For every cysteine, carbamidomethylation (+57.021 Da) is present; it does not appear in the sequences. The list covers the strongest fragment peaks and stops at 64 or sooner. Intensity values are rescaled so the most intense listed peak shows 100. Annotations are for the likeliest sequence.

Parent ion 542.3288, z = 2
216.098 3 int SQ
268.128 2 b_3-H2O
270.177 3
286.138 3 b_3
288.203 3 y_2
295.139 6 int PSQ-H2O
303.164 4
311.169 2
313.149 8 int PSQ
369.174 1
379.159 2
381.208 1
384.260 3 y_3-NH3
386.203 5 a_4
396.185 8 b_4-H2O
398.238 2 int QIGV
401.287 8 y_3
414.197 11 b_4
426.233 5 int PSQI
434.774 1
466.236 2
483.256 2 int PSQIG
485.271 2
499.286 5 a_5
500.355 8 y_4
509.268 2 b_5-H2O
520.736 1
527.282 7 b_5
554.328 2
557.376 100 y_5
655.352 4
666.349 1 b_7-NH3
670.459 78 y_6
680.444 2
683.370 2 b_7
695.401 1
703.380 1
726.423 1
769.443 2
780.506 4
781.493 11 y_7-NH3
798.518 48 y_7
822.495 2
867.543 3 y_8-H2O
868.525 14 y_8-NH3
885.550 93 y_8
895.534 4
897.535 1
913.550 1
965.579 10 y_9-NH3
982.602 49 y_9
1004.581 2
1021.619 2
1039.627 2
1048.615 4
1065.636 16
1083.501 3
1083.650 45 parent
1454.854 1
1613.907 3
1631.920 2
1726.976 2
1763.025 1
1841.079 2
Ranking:
1. TPSQIGVILR	99%
Mods: none
Calculated mass: 1082.6448 Da
Precursor mass error: -1.6 ppm
Share of listed intensity explained: 86%
Termini: one end was not made by the enzyme

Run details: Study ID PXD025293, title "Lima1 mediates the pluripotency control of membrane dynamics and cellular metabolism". In terms of species, the sample is from Mus musculus. Sample conditions: treatment: proximity-dependent biotinylation of Lima1 interactors; extract: anti-biotin antibody enrichment of biotinylated peptides. Proteins were cut into peptides with trypsin. Acquisition was done on timsTOF Pro. Fragment m/z values are singly charged equivalents where a charge could be assigned, and as recorded otherwise.